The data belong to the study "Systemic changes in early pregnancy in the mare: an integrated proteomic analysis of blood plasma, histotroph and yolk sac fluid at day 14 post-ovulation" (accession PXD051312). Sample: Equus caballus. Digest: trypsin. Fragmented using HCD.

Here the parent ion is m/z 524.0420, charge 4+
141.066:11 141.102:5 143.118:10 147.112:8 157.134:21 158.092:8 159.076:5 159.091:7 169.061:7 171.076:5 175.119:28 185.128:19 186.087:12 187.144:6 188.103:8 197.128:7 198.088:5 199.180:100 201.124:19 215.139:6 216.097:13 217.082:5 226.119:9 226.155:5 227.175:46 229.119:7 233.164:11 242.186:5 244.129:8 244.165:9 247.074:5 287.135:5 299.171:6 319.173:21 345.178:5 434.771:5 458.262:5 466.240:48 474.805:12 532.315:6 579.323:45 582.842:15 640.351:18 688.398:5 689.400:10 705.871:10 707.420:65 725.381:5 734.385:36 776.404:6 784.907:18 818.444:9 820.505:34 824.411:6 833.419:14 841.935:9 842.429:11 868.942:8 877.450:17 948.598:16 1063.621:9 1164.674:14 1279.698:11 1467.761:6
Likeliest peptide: ILIANTGMDTDKIKIFGSR
P(correct): 0.99
PTMs: none; Chemical formula: C92H157N25O28S; Precursor error: +1.8 ppm; Share of listed intensity explained: 84%; Backbone bonds with an ion: 16 of 18; Observed mass: 2092.139 Da
Ions assigned: 199.180 a2; 707.420 y6; 466.240 y4; 227.175 b2; 579.323 y5; 734.385 y13(2+); 820.505 y7; 175.119 y1; 319.173 y3; 157.134 int. IA-CO; 185.128 int. IA; 784.907 y14(2+); 640.351 y11(2+); 877.450 y16(2+); 948.598 y8; 582.842 y10(2+); 833.419 y15-NH3(2+); 1164.674 y10; 216.097 int. NT; 474.805 y8(2+); 186.087 int. AN; 1279.698 y11; 842.429 y15(2+)+i; 141.066 int. TG-H2O; 689.400 y6-H2O; 705.871 y12(2+); 841.935 y15(2+); 1063.621 y9; 244.129 int. DK; 158.092 y1-NH3; 188.103 int. NT-CO; 868.942 y16-NH3(2+); 299.171 int. IAN; 1467.761 y13; 532.315 y9(2+); 776.404 y14-NH3(2+); 217.082 int. DT; 287.135 int. ANT; 198.088 int. NT-H2O; 247.074 int. MD; 242.186 int. KI; 725.381 y13-H2O(2+); 458.262 int. TDKI; 345.178 int. TDK; 159.076 int. TG